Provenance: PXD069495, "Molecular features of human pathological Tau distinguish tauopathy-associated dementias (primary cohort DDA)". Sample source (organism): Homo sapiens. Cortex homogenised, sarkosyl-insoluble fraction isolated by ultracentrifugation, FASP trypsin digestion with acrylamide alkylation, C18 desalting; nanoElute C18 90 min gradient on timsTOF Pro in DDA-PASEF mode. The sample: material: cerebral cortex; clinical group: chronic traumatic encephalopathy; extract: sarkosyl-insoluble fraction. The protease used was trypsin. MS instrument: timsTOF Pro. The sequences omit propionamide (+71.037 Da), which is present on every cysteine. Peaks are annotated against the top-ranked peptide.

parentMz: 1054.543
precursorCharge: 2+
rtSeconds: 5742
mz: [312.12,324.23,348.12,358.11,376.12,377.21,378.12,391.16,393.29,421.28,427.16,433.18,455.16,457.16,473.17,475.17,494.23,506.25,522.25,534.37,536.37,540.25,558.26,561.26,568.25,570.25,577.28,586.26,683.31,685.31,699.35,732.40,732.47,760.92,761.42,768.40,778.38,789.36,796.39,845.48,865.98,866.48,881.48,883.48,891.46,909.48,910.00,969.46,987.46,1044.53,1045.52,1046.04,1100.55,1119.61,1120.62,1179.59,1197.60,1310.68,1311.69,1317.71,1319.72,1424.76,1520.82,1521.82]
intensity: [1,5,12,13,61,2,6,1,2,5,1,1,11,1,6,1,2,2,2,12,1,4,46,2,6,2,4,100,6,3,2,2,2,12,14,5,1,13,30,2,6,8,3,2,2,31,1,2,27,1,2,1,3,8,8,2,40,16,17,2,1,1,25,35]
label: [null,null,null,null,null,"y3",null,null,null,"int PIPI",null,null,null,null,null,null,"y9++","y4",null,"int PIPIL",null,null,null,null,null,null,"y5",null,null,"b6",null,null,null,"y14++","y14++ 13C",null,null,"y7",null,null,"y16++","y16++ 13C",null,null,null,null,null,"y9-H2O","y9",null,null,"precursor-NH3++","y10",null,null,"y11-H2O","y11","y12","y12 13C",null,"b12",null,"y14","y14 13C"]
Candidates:
1. M(ox)E(me)SPIPILPLPTPDAETEK (prob. 85%)
PTMs: oxidation on M1 and methylation on E2 | Calculated mass: 2107.0759 Da | Intensity explained: 39% | Backbone bonds with an ion: 11 of 18 | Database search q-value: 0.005 | Protein's organism: Homo sapiens | Observed mass: 2107.071 Da